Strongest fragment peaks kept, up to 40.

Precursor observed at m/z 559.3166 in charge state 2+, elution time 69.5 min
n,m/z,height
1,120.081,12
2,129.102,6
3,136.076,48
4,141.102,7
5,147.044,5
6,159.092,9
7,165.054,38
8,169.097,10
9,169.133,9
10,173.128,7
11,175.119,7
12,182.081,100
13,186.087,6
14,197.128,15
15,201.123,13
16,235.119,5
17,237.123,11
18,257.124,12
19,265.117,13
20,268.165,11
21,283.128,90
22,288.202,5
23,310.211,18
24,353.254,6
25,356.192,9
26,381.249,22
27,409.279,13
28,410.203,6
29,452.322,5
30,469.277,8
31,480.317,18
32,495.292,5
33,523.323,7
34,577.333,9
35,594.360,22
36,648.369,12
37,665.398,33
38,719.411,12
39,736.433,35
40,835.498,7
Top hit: APVLVNAAVTY
Est. probability: 99%
Modifications: none
Theoretical neutral mass: 1116.6179 Da
Error: +0.7 ppm
Intensity explained: 83%
Source protein: ATP synthase F(0) complex subunit g, mitochondrial (ATP5MG, A0A287A725)
Protein positions: 12-22
Residues the ladder does not order: A1-P2
Peaks accounted for:
136.076	imm Y
141.102	a2
169.097	b2
169.133	PV-CO internal
173.128	VT-CO internal
182.081	y1
186.087	NA internal
197.128	PV internal
201.123	VT internal
257.124	NAA internal
265.117	y2-H2O
268.165	b3
283.128	y2
310.211	PVL internal
353.254	a4
356.192	VNAA internal
381.249	b4
409.279	PVLV internal
452.322	a5
480.317	b5
523.323	PVLVN internal
577.333	b6-NH3
594.360	b6
648.369	b7-NH3
665.398	b7
719.411	b8-NH3
736.433	b8
835.498	b9

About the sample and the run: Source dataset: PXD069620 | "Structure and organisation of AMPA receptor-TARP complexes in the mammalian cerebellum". The sample was taken from Sus scrofa domesticus. Native AMPA receptor complexes were purified from pig cerebellar synaptosomes with a GluA4-selective nanobody and analysed by label-free semi-quantitative proteomics to define core subunit and auxiliary subunit (TARP) composition. Triplicate purifications compared digitonin solubilisation, solubilisation with LMNG, and digitonin solubilisation after immunodepletion of GluA2. Synaptosomes were solubilised in digitonin or LMNG, with optional anti-GluA2 pre-depletion, then GluA4 complexes were purified by nanobody. Eluates were reduced, alkylated and trypsin-digested, then desalted on stage tips. Nano-LC C18 Q Exactive Plus DDA top15; MaxQuant LFQ/iBAQ. Conditions of this sample: material: cerebellar synaptosome AMPA receptor complexes; treatment: GluA4 nanobody (Nb74) pull-down. Protease for the digest: trypsin. Peptides were fragmented with HCD and the spectra were recorded on Q Exactive Plus.